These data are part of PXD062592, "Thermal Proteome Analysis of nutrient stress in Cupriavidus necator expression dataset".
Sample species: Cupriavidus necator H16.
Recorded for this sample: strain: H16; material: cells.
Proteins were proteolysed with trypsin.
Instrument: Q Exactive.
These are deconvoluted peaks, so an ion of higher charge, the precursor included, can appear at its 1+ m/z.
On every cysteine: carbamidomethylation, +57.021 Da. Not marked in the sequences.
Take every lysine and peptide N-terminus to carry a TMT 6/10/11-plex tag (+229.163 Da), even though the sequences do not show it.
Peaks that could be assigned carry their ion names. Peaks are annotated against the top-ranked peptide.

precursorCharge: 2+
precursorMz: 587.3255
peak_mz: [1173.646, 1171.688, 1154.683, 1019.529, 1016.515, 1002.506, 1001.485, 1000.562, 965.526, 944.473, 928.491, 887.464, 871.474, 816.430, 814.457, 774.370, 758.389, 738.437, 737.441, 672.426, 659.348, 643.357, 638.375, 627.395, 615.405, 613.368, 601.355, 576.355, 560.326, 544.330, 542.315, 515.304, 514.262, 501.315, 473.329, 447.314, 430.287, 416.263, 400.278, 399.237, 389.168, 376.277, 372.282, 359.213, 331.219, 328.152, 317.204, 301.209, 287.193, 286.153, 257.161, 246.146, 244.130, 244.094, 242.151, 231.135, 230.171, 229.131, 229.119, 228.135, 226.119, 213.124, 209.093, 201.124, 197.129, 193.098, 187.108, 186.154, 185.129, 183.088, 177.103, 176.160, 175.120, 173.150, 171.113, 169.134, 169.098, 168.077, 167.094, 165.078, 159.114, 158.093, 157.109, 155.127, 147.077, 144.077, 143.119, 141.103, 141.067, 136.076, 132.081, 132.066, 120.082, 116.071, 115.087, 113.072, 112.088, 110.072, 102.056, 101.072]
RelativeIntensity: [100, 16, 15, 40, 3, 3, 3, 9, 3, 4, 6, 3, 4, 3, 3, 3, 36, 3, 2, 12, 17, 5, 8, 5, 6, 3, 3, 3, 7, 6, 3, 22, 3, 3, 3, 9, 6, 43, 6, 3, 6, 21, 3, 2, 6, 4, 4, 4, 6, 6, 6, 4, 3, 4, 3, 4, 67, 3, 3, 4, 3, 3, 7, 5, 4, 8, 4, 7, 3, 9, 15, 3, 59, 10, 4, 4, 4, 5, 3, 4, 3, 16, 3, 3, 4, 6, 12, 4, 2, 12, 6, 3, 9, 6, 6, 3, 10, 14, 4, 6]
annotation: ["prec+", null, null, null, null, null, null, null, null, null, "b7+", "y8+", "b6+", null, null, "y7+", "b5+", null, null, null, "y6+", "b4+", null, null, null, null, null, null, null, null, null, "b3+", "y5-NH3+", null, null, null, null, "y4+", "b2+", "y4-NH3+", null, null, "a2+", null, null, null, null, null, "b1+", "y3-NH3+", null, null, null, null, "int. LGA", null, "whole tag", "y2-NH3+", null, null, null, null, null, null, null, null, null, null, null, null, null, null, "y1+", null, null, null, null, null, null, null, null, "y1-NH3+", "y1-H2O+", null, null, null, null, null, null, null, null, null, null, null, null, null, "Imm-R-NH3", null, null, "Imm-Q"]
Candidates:
  GLDQDLGAR (0.99)
Modified residues: only the fixed ones; Formula: C46[13C]4H85N14[15N]O17; Monoisotopic mass: 1172.6352 Da; Share of listed intensity explained: 49%; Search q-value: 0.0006; Termini: one end was not made by the enzyme; Order taken from the database: none